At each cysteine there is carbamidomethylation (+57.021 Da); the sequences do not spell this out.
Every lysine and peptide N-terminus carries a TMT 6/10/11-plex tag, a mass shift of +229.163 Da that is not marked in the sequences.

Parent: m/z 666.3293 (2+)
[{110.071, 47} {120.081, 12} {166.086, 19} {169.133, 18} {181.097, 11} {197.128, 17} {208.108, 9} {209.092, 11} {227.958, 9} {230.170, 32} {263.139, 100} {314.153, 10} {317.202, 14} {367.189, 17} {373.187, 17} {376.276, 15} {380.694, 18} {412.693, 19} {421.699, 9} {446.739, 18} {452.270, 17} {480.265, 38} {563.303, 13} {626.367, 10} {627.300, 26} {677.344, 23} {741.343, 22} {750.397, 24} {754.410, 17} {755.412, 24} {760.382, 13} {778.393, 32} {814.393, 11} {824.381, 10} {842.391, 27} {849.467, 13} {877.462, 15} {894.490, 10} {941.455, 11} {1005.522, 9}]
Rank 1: SYM(+15.99)NTVQPF
Certainty: 99%
Modifications: oxidation on M3
Molecular formula: C57[13C]4H91N12[15N]O18S
Monoisotopic mass: 1330.6430 Da
Bonds covered: 8 of 8
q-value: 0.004
Neutral mass: 1330.644 Da
Residues whose order the peaks leave open: none
Annotated peaks: 166.086 y1; 263.139 y2; 317.202 b1; 480.265 b2; 627.300 b3; 741.343 b4; 842.391 b5; 941.455 b6; 373.187 y3-H2O; 563.303 b3-CH4SO; 677.344 b4-CH4SO; 778.393 b5-CH4SO; 824.381 b5-H2O; 877.462 b6-CH4SO; 1005.522 b7-CH4SO; 452.270 a2; 814.393 a5; 120.081 imm. F; 230.170 intact tag

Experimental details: Derived from Drosophila melanogaster. Experimental condition: material: embryos; time: 18-24 h after egg laying; extract: anti-HA immunoprecipitation; mixed conditions: BRWD3-HA IP and Oregon-R control IP, 3 replicates each. Digest: trypsin. Spectra were acquired by HCD fragmentation; the instrument was Orbitrap Fusion.